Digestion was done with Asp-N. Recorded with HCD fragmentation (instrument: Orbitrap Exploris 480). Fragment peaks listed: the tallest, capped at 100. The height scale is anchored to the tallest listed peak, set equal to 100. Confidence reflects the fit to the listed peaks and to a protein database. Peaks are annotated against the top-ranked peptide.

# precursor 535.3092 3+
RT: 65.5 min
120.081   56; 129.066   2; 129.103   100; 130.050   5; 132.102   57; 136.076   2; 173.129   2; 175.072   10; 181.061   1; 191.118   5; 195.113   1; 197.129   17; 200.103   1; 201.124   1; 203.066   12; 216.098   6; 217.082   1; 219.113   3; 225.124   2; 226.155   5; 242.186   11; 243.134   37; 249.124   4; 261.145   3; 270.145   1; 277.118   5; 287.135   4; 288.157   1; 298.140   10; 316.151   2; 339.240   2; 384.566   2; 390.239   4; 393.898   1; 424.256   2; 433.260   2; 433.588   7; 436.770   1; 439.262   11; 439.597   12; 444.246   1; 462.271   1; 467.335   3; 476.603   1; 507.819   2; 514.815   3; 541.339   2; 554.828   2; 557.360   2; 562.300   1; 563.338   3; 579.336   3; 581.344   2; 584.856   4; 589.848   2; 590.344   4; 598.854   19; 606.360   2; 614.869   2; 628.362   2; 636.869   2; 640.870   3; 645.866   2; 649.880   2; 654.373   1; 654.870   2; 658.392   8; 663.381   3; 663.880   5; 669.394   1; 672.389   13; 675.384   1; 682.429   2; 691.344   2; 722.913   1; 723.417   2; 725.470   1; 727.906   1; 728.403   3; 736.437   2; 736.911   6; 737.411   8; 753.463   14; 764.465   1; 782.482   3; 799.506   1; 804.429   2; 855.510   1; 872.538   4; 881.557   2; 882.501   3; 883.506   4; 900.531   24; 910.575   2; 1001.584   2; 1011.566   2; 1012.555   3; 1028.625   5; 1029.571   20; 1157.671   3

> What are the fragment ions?
132.102: y1 | 261.145: y2 | 203.066: b2 | 316.151: b3 | 444.246: b4 | 669.394: b6 | 782.482: b7 | 910.575: b8 | 563.338: b10++ | 598.854: b11++ | 672.389: b12++ | 736.911: b13++ | 243.134: y2-H2O | 804.429: y7-H2O | 736.437: y13-NH3++ | 298.140: b3-H2O | 764.465: b7-H2O | 554.828: b10-NH3++ | 589.848: b11-H2O++ | 590.344: b11-NH3++ | 663.381: b12-H2O++ | 663.880: b12-NH3++ | 727.906: b13-H2O++ | 728.403: b13-NH3++ | 175.072: a2 | 288.157: a3 | 173.129: internal SL-CO | 191.118: internal AF-CO | 200.103: internal QA | 201.124: internal SL | 216.098: internal SQ | 219.113: internal AF | 226.155: internal KP | 242.186: internal LK | 249.124: internal FE-CO | 277.118: internal FE | 287.135: internal SQA | 339.240: internal LKP | 467.335: internal LKPK | 682.429: internal PKLKSQ | 120.081: imm(F) | 737.411: b13++ isotope

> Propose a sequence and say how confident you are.
  DSLKPKLKSQAFEL [0.99]

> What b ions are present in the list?
b2, b3, b4, b6, b7, b8, b10, b11, b12 and b13.

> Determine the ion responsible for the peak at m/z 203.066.
m/z: 203.066 | Ion: b2 | Description: the first 2 residues (DS), charge 1+

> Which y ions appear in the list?
y1 and y2.